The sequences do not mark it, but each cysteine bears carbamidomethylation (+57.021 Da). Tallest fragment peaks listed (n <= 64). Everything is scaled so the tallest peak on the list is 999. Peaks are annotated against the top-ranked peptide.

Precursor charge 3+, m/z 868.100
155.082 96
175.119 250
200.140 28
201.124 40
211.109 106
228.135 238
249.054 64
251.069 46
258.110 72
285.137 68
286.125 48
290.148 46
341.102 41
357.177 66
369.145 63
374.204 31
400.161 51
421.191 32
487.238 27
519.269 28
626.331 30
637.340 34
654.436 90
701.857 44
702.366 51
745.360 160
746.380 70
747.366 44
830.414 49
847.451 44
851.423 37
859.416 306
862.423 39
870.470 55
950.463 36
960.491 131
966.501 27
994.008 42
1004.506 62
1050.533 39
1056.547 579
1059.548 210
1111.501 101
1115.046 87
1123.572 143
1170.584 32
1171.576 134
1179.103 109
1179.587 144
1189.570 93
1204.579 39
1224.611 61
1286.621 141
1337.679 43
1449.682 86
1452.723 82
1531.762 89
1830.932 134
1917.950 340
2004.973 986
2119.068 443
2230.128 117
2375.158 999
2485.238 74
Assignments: {"y1 +R": 175.119, "y2 +D": 290.148, "y7": 847.451, "y11^2": 637.340, "y12^2 +E": 701.857, "y13 +E": 1531.762, "y14^2 +W": 859.416, "y15 +L": 1830.932, "y16 +S": 1917.950, "y17 +S": 2004.973, "y18^2 +L": 1059.548, "y19^2 +Q": 1123.572, "y20 +E": 2375.158, "b2 +VQ": 228.135, "b3 +E": 357.177, "y7-NH3": 830.414, "y16-H2O^2": 950.463, "y18-H2O^2": 1050.533, "y19-NH3^2": 1115.046, "y20-NH3^2": 1179.587, "y21-H2O": 2485.238, "b2-NH3": 211.109, "a2": 200.140, "precursor-NH3^3": 862.423, "int(LS)": 201.124, "int(QE)": 258.110}
Candidates:
- VQEQLSSLWEENQALATQTRDR	confident, 99%
Modifications: none; Chemical formula: C109H176N34O40; Calculated monoisotopic mass: 2601.2783 Da; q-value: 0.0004; From protein: Laminin subunit alpha-5 (LAMA5, O15230); Species: Homo sapiens; Precursor neutral mass: 2601.278 Da; Order not shown by the fragments: V1-Q2, N12-L15, A16-R20

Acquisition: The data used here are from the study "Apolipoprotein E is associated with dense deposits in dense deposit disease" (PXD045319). Source organism: Homo sapiens. Sample conditions: material: laser-microdissected glomeruli (FFPE kidney biopsy); clinical group: C3 glomerulonephritis. Digestion protease: trypsin.